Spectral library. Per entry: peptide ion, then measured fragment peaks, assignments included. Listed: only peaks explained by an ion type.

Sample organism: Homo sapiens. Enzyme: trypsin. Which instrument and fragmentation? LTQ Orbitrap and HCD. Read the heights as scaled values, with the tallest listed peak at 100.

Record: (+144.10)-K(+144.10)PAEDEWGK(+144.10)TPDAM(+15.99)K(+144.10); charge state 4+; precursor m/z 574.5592
145.11 21 intact tag
159.09 6 Imm-W
291.21 32 y1
293.20 13 b3^2
298.14 6 int(PAE)
357.72 19 b4^2
374.25 15 y2-CH4SO
389.31 3 a1
406.23 4 b5-H2O^2
413.17 11 int(PAED)
415.24 100 b5^2
417.31 16 b1
438.25 4 y2
445.29 44 y3-CH4SO
479.76 27 b6^2
491.94 3 b9^3
492.28 5 b9^3 M+1
509.29 18 y3
515.81 3 y7-CH4SO^2
516.31 5 int(WGK(+144.10))
544.32 12 y8-CH4SO^2
547.81 3 y7^2
558.56 5 precursor-CH4SO^4
560.32 7 y4-CH4SO
572.80 3 b7^2
576.32 8 y8^2
585.40 3 b3
596.32 3 b12^3
617.35 2 int(WGK(+144.10)T)
624.31 3 y4
637.36 11 y9-CH4SO^2
637.86 12 y9-CH4SO^2 M+1
657.37 17 y5-CH4SO
669.36 9 y9^2
701.88 5 y10-CH4SO^2
714.44 2 b4
721.37 9 y5
725.38 3 y10-NH3^2
733.88 3 y10^2
758.42 3 y6-CH4SO
778.93 2 b10-H2O^2
779.43 2 b10-H2O^2 M+1
822.42 3 y6
829.47 4 b5
958.50 3 b6
Match confidence: 0.99

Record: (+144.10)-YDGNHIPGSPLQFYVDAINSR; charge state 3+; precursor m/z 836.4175
110.07 72 Imm-H
120.08 43 Imm-F
127.09 9 int(PG-CO)
136.08 26 Imm-Y
145.11 14 intact tag
155.08 21 int(PG)
167.08 17 int(SP-H2O)
175.12 6 y1
183.15 17 int(IP-CO)
185.09 9 int(SP)
211.14 7 int(IP)
224.10 9 int(PGS-H2O)
242.11 6 int(PGS)
263.14 6 int(YV)
308.17 7 b1
339.17 7 int(PGSP)
339.20 6 int(PLQ)
366.17 12 b5^2
376.19 9 y3
423.20 23 b2
452.25 7 int(PGSPL)
489.28 16 y4
560.32 56 y5
566.27 8 a4
580.31 6 int(PGSPLQ)
594.27 83 b4
648.33 8 b11^2
658.32 6 y6-NH3
675.34 38 y6
703.33 36 a5
703.86 6 b12-NH3^2
712.36 21 b12^2
713.31 5 b5-H2O
731.33 100 b5
774.41 28 y7
816.41 6 a6
832.42 8 y15^2
844.41 32 b6
Match confidence: 0.99